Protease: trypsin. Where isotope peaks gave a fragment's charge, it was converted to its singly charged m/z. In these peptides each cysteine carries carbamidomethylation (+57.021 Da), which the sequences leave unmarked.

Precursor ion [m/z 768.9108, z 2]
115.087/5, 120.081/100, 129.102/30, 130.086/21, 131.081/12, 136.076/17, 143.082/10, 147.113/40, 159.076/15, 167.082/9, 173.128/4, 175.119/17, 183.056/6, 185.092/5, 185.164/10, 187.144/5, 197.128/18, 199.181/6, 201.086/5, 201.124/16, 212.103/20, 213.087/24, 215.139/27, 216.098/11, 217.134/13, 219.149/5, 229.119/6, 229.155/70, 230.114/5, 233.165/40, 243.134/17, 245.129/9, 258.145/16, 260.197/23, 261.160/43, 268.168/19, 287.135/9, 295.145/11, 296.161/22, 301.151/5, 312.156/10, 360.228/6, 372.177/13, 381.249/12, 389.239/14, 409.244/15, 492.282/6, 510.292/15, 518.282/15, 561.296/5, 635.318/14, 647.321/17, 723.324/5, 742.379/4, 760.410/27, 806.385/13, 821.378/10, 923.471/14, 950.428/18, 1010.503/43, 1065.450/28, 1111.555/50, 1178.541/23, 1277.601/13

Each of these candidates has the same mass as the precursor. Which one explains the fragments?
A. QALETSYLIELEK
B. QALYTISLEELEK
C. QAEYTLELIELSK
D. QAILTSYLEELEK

QAILTSYLEELEK, listed as D. Matched b and y ions stand at 3 for A, 5 for B, 1 for C and 8 for D.

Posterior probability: 99%
Labelled peaks: y1-H2O 129.102, y1-NH3 130.086, imm. Y 136.076, y1 147.113, y2-H2O 258.145, b3-NH3 296.161, internal-LEE 372.177, y3 389.239, b4-NH3 409.244, b5-NH3 510.292, y4 518.282, y5 647.321, y6 760.410, y7 923.471, y8 1010.503, y9 1111.555